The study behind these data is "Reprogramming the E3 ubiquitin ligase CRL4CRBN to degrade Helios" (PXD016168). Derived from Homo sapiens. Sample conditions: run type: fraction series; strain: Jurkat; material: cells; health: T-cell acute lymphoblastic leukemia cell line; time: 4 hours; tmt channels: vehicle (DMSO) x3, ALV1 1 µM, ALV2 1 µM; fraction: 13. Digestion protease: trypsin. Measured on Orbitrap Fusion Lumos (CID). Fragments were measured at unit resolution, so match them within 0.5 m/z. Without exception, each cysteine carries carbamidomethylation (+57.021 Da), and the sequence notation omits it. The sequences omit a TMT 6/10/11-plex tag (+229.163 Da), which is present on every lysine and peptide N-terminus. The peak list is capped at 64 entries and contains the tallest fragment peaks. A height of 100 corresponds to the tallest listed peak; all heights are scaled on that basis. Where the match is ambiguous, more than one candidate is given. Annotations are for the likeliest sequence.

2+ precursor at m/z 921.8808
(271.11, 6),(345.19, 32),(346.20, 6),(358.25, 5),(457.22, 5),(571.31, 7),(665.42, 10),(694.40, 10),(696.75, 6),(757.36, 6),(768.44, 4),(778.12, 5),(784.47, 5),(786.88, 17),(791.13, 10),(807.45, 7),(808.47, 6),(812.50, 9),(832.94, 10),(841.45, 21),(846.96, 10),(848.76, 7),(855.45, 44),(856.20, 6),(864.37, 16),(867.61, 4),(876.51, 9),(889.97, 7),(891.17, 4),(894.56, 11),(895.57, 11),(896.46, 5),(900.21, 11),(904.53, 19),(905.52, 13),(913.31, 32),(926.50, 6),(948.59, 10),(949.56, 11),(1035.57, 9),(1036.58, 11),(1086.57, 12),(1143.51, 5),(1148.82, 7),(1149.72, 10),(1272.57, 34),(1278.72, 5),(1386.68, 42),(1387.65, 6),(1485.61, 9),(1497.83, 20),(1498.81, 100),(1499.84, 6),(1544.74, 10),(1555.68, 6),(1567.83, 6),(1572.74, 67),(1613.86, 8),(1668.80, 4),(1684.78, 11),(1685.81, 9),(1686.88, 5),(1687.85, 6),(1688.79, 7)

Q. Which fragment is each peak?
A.
* 271.11 = y2
* 457.22 = y3
* 571.31 = y4
* 757.36 = y6
* 1485.61 = y11
* 358.25 = b1
* 665.42 = b3
* 812.50 = b4
* 926.50 = b5
* 1086.57 = b6
* 1143.51 = b7
* 1272.57 = b8
* 1386.68 = b9
* 1572.74 = b10
* 855.45 = b11^2
* 1555.68 = b10-NH3
* 784.47 = a4
* 1544.74 = a10
* 913.31 = precursor-H2O^2
* 1387.65 = b9 iso1

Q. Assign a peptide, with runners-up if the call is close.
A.
  QFCFNCGENWHD (confidence 99%)

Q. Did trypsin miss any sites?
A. None.

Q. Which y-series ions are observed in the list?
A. y2, y3, y4, y6 and y11.

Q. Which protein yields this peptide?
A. E3 ubiquitin-protein ligase ARIH1 (ARIH1, Q9Y4X5), residues 302 to 313.

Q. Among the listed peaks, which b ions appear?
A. b1, b3, b4, b5, b6, b7, b8, b9, b10 and b11.